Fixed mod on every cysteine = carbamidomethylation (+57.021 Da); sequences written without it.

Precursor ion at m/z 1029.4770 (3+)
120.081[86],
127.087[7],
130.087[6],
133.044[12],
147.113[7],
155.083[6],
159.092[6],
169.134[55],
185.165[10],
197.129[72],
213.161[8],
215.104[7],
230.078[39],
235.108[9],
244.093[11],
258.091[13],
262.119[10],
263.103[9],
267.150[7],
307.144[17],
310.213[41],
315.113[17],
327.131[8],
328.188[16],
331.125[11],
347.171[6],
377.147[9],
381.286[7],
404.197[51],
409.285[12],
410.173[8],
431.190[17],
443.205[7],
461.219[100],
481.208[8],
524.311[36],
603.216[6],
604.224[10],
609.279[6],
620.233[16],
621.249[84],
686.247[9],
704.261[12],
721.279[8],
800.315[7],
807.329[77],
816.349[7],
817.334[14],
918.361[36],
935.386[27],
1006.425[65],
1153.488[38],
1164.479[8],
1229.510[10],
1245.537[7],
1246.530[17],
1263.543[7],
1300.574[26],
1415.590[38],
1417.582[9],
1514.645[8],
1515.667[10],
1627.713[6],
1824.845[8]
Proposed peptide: DNFNETLNTDVPVLVDFFAQWCGPCK - almost certain
Mods: only the fixed ones; Calculated mass: 3085.3950 Da; Cleavages seen: 18 of 25; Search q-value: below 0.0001
Matched peaks: 120.081 (Imm-F), 127.087 (int GP-28), 130.087 (y1-17), 133.044 (Imm-C(cam)), 147.113 (y1), 155.083 (int GP), 159.092 (Imm-W), 169.134 (int VP-28), 185.165 (int VL-28), 197.129 (int VP), 213.161 (int VL), 215.104 (int DV), 230.078 (b2), 235.108 (int DF-28), 244.093 (int NE), 258.091 (int PC), 262.119 (int NF), 263.103 (int DF), 307.144 (y2), 310.213 (int PVL), 315.113 (int CGP), 328.188 (int LVD), 331.125 (int NTD), 347.171 (int FAQ), 377.147 (b3), 404.197 (y3), 409.285 (int VPVL), 410.173 (int DFF), 443.205 (y4-18), 461.219 (y4), 481.208 (int DFFA), 524.311 (int PVLVD), 604.224 (y5-17), 620.233 (b5), 621.249 (y5), 704.261 (b6-17), 721.279 (b6), 807.329 (y6), 816.349 (b7-18), 817.334 (b7-17), 918.361 (y7-17), 935.386 (y7), 1006.425 (y8), 1153.488 (y9), 1164.479 (b10), 1245.537 (b11-18), 1246.530 (b11-17), 1263.543 (b11), 1300.574 (y10), 1415.590 (y11), 1514.645 (y12)

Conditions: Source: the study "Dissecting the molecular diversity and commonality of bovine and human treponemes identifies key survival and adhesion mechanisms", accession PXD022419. Proteolytic enzyme: trypsin. Measurements were performed with Q Exactive as the instrument.